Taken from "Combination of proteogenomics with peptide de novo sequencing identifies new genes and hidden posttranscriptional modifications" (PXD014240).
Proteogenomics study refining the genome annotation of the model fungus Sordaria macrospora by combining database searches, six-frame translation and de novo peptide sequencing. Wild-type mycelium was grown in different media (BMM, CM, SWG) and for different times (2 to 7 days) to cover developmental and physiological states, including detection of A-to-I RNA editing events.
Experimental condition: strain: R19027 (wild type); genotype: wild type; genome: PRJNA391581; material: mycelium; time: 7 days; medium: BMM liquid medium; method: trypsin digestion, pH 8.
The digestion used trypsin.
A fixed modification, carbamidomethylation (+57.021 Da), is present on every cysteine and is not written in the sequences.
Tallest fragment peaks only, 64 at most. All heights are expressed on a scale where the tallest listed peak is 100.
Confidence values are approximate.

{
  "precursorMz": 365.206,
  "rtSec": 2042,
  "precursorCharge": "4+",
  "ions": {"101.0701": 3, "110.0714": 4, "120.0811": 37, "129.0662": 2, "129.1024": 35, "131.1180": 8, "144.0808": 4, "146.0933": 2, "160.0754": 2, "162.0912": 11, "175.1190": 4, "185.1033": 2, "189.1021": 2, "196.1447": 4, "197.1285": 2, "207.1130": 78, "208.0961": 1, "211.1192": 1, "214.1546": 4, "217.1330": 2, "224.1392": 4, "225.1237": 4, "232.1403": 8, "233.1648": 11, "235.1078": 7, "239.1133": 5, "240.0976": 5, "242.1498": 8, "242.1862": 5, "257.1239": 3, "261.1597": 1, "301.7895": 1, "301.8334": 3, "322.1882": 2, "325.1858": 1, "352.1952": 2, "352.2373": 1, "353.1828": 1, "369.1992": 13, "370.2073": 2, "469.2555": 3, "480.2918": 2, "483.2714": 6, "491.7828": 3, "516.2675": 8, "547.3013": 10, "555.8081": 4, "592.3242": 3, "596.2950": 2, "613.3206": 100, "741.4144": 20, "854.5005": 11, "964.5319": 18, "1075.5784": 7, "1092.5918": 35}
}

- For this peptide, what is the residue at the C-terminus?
  It is arginine (R).

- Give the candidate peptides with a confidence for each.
  - SFIQQLKPFHGR, probability 0.99

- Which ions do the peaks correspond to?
  101.0701 [immonium Q], 110.0714 [immonium H], 120.0811 [immonium F], 175.1190 [y1], 185.1033 [y3(2+)], 207.1130 [a2], 214.1546 [internal IQ-CO], 232.1403 [y2], 233.1648 [internal FI-CO], 235.1078 [b2], 242.1498 [internal IQ], 242.1862 [internal LK], 257.1239 [internal QQ], 261.1597 [internal FI], 369.1992 [y3], 370.2073 [internal IQQ], 483.2714 [y8-NH3(2+)], 491.7828 [y8(2+)], 516.2675 [y4], 547.3013 [y9-NH3(2+)], 555.8081 [y9(2+)], 596.2950 [y5-NH3], 613.3206 [y5], 741.4144 [y6], 854.5005 [y7]

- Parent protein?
  Major facilitator superfamily (MFS) profile domain-containing protein (SMACR_05412, A0A8S8ZPS5), residues 503 to 514.